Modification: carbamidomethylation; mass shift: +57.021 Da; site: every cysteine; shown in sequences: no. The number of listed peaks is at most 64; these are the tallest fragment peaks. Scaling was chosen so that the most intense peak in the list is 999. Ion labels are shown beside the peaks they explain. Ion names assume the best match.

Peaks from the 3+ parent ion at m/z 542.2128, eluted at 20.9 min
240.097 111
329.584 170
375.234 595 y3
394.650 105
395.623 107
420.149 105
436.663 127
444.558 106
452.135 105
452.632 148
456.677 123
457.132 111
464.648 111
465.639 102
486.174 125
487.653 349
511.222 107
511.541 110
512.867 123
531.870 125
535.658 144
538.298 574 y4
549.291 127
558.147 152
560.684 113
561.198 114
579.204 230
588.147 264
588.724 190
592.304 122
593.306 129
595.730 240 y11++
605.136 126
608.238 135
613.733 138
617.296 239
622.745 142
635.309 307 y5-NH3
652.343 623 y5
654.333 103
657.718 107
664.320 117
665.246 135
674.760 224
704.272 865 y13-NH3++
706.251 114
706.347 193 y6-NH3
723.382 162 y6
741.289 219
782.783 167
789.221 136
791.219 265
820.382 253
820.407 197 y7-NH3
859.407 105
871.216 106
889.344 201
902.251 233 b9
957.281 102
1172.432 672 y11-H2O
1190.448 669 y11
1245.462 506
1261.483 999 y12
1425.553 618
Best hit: AEYAGGEGNANYSIR plus an iron(III) ion in place of three protons (+52.911 Da), site not determined (prob. 0.40)

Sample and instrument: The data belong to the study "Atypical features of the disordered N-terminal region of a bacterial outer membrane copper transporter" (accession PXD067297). Sample: Caulobacter vibrioides NA1000. Recorded for this sample: strain: NA1000; medium: PYE. Proteins were cut into peptides with trypsin. The instrument was timsTOF Pro.